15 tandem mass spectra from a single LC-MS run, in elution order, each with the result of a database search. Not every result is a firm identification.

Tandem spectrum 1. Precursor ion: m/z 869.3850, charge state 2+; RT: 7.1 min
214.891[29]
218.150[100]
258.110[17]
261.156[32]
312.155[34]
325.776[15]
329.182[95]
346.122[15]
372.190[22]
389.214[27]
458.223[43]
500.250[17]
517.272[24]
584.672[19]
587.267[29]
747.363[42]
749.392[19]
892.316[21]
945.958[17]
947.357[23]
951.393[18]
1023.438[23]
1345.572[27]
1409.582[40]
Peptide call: K(+72.02)QEEQM(+15.99)ETEQQNK
Estimated probability: 75%
Other candidates: another sequence or form (25%)
Assignments: 258.110 int QE, 261.156 y2, 312.155 b2-NH3, 329.182 b2, 372.190 y3-NH3, 389.214 y3, 458.223 b3, 500.250 y4-NH3, 517.272 y4, 587.267 b4, 747.363 y6, 1023.438 y8, 1409.582 y11

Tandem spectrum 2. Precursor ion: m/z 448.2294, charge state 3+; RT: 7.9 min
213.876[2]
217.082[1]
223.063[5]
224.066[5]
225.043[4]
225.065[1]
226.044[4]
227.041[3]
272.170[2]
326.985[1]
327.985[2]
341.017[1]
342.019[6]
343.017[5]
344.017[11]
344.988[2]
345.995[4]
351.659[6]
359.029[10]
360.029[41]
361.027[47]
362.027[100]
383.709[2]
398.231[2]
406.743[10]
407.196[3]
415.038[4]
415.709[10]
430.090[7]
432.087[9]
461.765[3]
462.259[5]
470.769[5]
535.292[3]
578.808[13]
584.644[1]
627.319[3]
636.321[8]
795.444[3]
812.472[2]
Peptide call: ADSEQPSK(+72.02)RPR
Estimated probability: 80%
Other candidates: another sequence or form (20%)
Assignments: 272.170 y2, 398.231 y6-NH3^2, 406.743 y6^2, 461.765 y7-H2O^2, 462.259 y7-NH3^2, 470.769 y7^2, 535.292 y8^2, 578.808 y9^2, 627.319 y10-H2O^2, 636.321 y10^2, 795.444 y6-NH3, 812.472 y6

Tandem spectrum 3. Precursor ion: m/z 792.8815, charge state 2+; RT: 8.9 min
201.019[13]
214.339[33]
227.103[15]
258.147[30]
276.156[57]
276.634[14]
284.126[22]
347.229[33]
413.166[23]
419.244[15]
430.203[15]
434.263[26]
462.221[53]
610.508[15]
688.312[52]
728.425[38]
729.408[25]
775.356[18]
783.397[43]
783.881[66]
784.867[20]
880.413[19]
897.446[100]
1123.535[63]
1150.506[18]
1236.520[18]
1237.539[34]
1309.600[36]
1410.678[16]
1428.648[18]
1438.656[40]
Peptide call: RPK(+72.02)EAENPEGEEK
Estimated probability: 75%
Other candidates: another sequence or form (25%)
Assignments: 227.103 int PE, 258.147 y2-H2O, 276.156 y2, 284.126 int PEG, 413.166 int PEGE, 462.221 y4, 688.312 y6, 783.397 b6, 783.881 p-H2O^2, 880.413 b7-NH3, 897.446 b7, 1123.535 b9, 1309.600 b11, 1428.648 y12, 1438.656 b12

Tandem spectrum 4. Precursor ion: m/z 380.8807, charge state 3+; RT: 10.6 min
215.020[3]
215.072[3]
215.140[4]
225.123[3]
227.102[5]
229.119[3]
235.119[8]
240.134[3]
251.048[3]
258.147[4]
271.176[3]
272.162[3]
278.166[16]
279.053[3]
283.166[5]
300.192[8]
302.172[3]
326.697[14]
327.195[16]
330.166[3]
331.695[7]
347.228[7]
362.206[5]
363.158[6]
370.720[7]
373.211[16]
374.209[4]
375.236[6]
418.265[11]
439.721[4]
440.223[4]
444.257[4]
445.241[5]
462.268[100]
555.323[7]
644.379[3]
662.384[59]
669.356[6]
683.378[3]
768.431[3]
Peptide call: K(+72.02)EKPNVPEK
Estimated probability: 40%
Other candidates: another sequence or form (60%)
Assignments: 258.147 y2-H2O, 278.166 b4^2, 302.172 a2, 330.166 b2, 373.211 y3, 555.323 b4, 669.356 b5, 683.378 y6, 768.431 b6

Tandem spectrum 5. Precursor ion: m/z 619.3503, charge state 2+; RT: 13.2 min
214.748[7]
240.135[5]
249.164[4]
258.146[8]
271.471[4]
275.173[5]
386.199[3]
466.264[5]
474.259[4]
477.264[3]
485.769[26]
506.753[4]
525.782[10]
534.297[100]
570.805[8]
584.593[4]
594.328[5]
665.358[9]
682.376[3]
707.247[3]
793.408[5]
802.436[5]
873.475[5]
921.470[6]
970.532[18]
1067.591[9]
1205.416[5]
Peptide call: VAPPAK(+72.02)QAQQK
Estimated probability: 90%
Other candidates: -
Formula: C54H92N16O17 | Mass error: +2.8 ppm | Intensity explained: 79% | Backbone bonds with an ion: 6 of 10 | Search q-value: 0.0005
Assignments: 258.146 y2-NH3, 275.173 y2, 386.199 y3-NH3, 466.264 int PPAK(+72.02), 474.259 y4, 477.264 y8-NH3^2, 485.769 y8^2, 525.782 y9-NH3^2, 534.297 y9^2, 594.328 int PPAK(+72.02)Q, 665.358 int PPAK(+72.02)QA, 802.436 y6, 873.475 y7, 970.532 y8, 1067.591 y9

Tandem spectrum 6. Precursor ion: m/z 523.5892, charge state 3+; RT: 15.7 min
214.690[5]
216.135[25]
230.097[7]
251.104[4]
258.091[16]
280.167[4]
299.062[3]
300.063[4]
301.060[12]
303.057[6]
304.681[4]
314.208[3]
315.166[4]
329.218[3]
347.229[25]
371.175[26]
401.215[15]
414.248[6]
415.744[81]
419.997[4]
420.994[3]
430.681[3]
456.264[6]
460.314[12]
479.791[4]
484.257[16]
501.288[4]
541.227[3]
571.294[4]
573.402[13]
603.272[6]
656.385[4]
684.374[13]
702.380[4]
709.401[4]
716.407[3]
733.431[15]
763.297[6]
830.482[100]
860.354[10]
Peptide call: GK(+72.02)RPPTPC(+57.02)SDPER
Estimated probability: 35%
Other candidates: another sequence or form (65%)
Assignments: 304.681 b5^2, 401.215 y3, 414.248 b3, 430.681 y7^2, 603.272 y5, 709.401 b6, 763.297 y6, 860.354 y7

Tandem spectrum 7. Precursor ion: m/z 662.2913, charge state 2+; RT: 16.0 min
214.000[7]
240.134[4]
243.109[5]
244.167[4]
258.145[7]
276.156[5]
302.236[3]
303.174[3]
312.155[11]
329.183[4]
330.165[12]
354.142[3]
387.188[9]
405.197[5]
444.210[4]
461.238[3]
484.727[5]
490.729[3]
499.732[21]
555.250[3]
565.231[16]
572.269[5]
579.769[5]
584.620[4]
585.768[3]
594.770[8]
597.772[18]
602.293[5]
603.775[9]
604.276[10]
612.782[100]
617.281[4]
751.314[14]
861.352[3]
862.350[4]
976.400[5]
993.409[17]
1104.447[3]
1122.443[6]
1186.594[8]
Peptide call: K(+72.02)ENQWC(+57.02)EEK selected as M+1
Estimated probability: 90%
Other candidates: -
Formula: C55H83N15O21S | Intensity explained: 35% | Backbone bonds with an ion: 7 of 8 | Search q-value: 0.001
Assignments: 258.145 y2-H2O, 276.156 y2, 312.155 b2-H2O, 330.165 b2, 387.188 y3-H2O, 405.197 y3, 444.210 b3, 555.250 b4-NH3, 565.231 y4, 572.269 b4, 751.314 y5, 861.352 y6-H2O, 862.350 y6-NH3, 976.400 y7-NH3, 993.409 y7, 1104.447 y8-H2O, 1122.443 y8

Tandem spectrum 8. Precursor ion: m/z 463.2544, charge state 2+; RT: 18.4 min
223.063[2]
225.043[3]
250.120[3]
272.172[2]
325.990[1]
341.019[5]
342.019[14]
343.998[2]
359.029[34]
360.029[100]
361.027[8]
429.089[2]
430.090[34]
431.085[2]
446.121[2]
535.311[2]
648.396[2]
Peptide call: NYLTSK(+72.02)K
Estimated probability: 30%
Other candidates: NYLTSKK(+72.02) (10%); another sequence or form (60%)
The doubt is over which residue is modified.
Assignments, taking the likeliest candidate: 250.120 a2, 535.311 y4, 648.396 y5

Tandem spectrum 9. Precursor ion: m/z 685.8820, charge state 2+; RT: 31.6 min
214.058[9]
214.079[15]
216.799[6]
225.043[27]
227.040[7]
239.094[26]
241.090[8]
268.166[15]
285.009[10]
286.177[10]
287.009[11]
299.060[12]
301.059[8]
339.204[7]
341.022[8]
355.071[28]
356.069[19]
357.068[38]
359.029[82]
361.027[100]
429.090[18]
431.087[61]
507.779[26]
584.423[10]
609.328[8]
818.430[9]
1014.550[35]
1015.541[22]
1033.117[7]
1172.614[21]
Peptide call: VVSAPVGK(+72.02)ETPSK
Estimated probability: 35%
Other candidates: another sequence or form (65%)
Assignments: 268.166 b3-H2O, 286.177 b3, 339.204 b4-H2O, 507.779 y9^2, 818.430 y7, 1014.550 y9, 1172.614 y11

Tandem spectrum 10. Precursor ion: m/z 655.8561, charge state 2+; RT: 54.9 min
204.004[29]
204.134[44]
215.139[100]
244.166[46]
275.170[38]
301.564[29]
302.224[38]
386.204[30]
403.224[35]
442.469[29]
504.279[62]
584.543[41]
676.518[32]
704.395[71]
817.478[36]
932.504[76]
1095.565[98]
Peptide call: TLYDLK(+72.02)TQAGK selected as M+1
Estimated probability: 90%
Other candidates: -
Formula: C58H96N14O20 | Intensity explained: 71% | Backbone bonds with an ion: 8 of 10 | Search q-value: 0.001
Assignments: 204.134 y2, 215.139 b2, 275.170 y3, 386.204 y4-NH3, 403.224 y4, 504.279 y5, 704.395 y6, 817.478 y7, 932.504 y8, 1095.565 y9

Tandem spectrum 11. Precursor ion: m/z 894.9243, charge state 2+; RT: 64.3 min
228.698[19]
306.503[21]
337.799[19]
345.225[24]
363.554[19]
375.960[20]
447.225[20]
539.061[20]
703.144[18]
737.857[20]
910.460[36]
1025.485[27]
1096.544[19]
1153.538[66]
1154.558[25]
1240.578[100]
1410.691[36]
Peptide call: GSAYGLSGADSYK(+72.02)DAVR
Estimated probability: 40%
Other candidates: another sequence or form (60%)
Assignments: 345.225 y3, 910.460 y7, 1025.485 y8, 1096.544 y9, 1153.538 y10, 1240.578 y11, 1410.691 y13

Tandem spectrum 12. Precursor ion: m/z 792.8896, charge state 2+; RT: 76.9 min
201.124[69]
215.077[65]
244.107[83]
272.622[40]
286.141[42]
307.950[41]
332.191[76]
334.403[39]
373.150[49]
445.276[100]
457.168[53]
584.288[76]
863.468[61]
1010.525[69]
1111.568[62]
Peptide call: WGETTFM(+15.99)AK(+72.02)LGQK
Estimated probability: 75%
Other candidates: another sequence or form (25%)
Assignments: 244.107 b2, 332.191 y3, 373.150 b3, 445.276 y4, 863.468 y7, 1010.525 y8, 1111.568 y9

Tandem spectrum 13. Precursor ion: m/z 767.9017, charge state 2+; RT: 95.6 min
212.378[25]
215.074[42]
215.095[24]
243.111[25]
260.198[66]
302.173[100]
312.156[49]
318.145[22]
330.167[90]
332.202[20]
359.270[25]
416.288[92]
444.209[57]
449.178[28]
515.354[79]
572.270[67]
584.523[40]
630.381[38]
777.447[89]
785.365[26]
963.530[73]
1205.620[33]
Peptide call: K(+72.02)ENQWFDVGVIK
Estimated probability: 75%
Other candidates: another sequence or form (25%)
Assignments: 243.111 int NQ, 260.198 y2, 302.173 a2, 312.156 b2-H2O, 330.167 b2, 359.270 y3, 416.288 y4, 444.209 b3, 515.354 y5, 572.270 b4, 630.381 y6, 777.447 y7, 963.530 y8, 1205.620 y10

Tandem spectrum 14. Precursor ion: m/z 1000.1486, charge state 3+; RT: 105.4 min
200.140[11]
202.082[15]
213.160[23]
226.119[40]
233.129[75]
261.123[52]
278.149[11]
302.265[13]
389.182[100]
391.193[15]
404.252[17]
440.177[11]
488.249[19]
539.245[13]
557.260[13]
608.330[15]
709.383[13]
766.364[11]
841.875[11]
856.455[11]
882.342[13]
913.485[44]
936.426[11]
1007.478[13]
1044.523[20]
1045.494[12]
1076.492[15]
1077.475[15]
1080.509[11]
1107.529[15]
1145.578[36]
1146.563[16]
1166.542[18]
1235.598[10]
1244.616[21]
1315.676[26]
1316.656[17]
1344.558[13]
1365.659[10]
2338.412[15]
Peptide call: SGPSEVTGSDASGPDPQLAVTMGFTGFGK(+72.02)K selected as M+1
Estimated probability: 40%
Other candidates: another sequence or form (60%)
Assignments: 404.252 y3, 440.177 b5-H2O, 539.245 b6-H2O, 557.260 b6, 608.330 y5, 709.383 y6, 856.455 y7, 913.485 y8, 1044.523 y9, 1145.578 y10, 1244.616 y11, 1315.676 y12, 1344.558 b15

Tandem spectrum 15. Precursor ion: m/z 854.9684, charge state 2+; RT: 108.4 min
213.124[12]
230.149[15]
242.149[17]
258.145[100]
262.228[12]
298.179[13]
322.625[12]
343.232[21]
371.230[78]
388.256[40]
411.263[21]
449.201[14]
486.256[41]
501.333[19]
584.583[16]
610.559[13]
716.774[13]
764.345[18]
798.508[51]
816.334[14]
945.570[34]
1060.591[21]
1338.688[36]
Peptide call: K(+72.02)GIDYDFPSLILQK
Estimated probability: 90%
Other candidates: -
Formula: C80H125N17O24 | Mass error: +8.1 ppm | Intensity explained: 83% | Backbone bonds with an ion: 8 of 13 | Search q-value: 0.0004
Assignments: 230.149 a2, 242.149 int LQ, 258.145 b2, 343.232 a3, 371.230 b3, 388.256 y3, 411.263 int PSLI, 449.201 int GIDY, 486.256 b4, 501.333 y4, 764.345 b6, 798.508 y7, 945.570 y8, 1060.591 y9, 1338.688 y11

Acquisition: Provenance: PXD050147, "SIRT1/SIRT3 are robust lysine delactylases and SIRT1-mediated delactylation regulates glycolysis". This one is from Homo sapiens. The study asks whether the sirtuins SIRT1 and SIRT3 remove lysine lactylation (Kla) and which proteins they target. Proteins from wild-type, SIRT1 knockout and SIRT3 knockout HepG2 cells were digested, and lactylated or acetylated peptides were enriched with pan-specific antibodies and quantified. Experimental condition: strain: HepG2; material: cells; health: hepatoblastoma; genotype: SIRT1 knockout; extract: lysine lactylation peptide enrichment (pan anti-Kla). Digestion enzyme: trypsin. For these measurements the instrument was Q Exactive HF and fragmentation was done by HCD.